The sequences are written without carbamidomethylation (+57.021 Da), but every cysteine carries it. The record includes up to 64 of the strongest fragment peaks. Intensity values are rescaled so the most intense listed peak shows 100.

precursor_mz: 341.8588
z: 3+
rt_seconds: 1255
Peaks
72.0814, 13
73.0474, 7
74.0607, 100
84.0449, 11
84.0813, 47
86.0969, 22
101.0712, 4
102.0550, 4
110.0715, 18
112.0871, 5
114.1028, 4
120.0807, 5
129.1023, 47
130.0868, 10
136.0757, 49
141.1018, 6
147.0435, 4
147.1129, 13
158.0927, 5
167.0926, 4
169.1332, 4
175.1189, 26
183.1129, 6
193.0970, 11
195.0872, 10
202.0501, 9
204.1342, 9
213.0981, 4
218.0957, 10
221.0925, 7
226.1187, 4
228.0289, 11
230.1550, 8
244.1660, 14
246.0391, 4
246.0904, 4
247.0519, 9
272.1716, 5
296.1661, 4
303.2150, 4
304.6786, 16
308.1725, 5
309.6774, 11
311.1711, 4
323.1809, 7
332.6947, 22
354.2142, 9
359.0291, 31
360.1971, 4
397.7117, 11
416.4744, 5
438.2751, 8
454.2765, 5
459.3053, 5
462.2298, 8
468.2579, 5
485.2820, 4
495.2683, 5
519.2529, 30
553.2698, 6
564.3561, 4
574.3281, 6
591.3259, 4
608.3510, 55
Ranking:
1) TKGYDGVKR	0.99
Theoretical neutral mass: 1022.5509 Da
Bonds covered: 6 of 8
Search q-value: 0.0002
Organism: Homo sapiens
Labelled peaks: 72.0814 is imm(V) | 74.0607 is a1 | 84.0813 is imm(K-NH3) | 112.0871 is imm(R-NH3) | 136.0757 is imm(Y) | 158.0927 is y1-NH3 | 175.1189 is y1 | 230.1550 is y4²⁺ | 303.2150 is y2 | 308.1725 is y8³⁺ | 360.1971 is y6-H2O²⁺ | 397.7117 is y7²⁺ | 459.3053 is y4 | 574.3281 is y5

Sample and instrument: The sample originates from Homo sapiens. The sample: material: cells; extract: anti-Flag immunoprecipitation. Protein digestion was performed with trypsin. The fragmentation method was HCD, and the measurements were made on Q Exactive HF.